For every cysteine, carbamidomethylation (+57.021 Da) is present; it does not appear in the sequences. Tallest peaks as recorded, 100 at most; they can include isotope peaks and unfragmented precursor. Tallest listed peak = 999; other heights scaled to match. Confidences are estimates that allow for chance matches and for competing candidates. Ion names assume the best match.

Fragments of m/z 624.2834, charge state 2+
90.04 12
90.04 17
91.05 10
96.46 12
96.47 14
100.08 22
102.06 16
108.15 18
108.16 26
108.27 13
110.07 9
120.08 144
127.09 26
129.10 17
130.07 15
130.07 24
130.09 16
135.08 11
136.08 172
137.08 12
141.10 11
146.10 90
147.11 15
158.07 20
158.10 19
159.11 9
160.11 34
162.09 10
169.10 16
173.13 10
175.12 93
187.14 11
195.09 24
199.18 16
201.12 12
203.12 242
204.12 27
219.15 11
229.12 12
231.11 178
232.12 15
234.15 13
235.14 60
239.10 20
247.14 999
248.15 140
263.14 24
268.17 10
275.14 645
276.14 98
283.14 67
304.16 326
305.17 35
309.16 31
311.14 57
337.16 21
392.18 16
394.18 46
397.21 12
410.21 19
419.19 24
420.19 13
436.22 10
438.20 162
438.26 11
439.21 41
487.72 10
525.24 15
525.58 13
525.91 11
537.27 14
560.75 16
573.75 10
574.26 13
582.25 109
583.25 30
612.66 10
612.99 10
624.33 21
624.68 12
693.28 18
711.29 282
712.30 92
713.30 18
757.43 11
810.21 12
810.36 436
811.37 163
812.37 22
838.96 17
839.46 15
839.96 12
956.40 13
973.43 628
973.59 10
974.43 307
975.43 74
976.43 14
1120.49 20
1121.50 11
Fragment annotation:
y1	175.12
y2	304.16
y3	419.19
y4	582.25
y5	711.29
y6	810.36
y7	973.43
y8	1120.49
y8++	560.75
b2	275.14
b3	438.20
b4	537.27
y5-H2O	693.28
y7-NH3	956.40
a1	100.08
a2	247.14
a3	410.21
int VE-CO	201.12
int VE	229.12
int YV-CO	235.14
int YV	263.14
int FY-CO	283.14
int FY	311.14
int YVE	392.18
imm. E	102.06
imm. F	120.08
imm. Y	136.08
imm. Y isotope	137.08
a2 isotope	248.15
b2 isotope	276.14
y2 isotope	305.17
y3 isotope	420.19
b3 isotope	439.21
y4 isotope	583.25
y5 isotope	712.30
y5 2nd isotope	713.30
y6 isotope	811.37
y6 2nd isotope	812.37
y7 isotope	974.43
y7 2nd isotope	975.43
y7 3rd isotope	976.43
y8 isotope	1121.50
Rank 1: [Delta:H(2)C(2)]-TFYVEYDER
Conf.: 0.75
Lower-ranked matches: none

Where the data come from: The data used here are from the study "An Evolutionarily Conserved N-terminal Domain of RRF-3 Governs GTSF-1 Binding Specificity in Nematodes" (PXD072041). The study covers Caenorhabditis briggsae and Pristionchus pacificus. The digest was prepared with trypsin. Instrument and fragmentation method: Q Exactive Plus, HCD.